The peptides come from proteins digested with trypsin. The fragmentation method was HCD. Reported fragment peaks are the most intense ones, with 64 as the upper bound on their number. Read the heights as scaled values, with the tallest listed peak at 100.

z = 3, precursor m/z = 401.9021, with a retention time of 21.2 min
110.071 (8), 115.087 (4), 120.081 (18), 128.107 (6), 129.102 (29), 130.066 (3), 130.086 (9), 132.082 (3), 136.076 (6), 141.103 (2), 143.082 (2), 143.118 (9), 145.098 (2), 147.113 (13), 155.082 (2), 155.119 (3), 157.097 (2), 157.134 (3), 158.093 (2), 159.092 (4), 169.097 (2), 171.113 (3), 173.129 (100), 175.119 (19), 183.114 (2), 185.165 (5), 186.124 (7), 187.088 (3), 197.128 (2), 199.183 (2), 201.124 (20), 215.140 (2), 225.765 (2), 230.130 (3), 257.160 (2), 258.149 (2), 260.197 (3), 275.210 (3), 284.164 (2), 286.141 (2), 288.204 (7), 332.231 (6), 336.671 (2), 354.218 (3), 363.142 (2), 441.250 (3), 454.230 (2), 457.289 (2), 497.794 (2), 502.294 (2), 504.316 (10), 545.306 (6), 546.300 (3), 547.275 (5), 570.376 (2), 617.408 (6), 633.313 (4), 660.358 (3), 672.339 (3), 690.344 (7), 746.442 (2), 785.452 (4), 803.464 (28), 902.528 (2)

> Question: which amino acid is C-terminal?
It is lysine (K).

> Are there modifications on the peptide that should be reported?
No reportable modification.

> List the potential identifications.
TVTVGELTAGKK [confident]

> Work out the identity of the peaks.
a2: 173.129
y1-H2O: 129.102
y8: 803.464
b2: 201.124
y1: 147.113
y5: 504.316
y1-NH3: 130.086
int. GK: 186.124
y3: 332.231
y8-H2O: 785.452
y2: 275.210
b2-H2O: 183.114
int. LT-H2O: 197.128
y10++: 502.294
int. VGE: 286.141
y9: 902.528
y7: 746.442
b3-H2O: 284.164
int. VG: 157.097
int. AGK: 257.160
int. LT: 215.140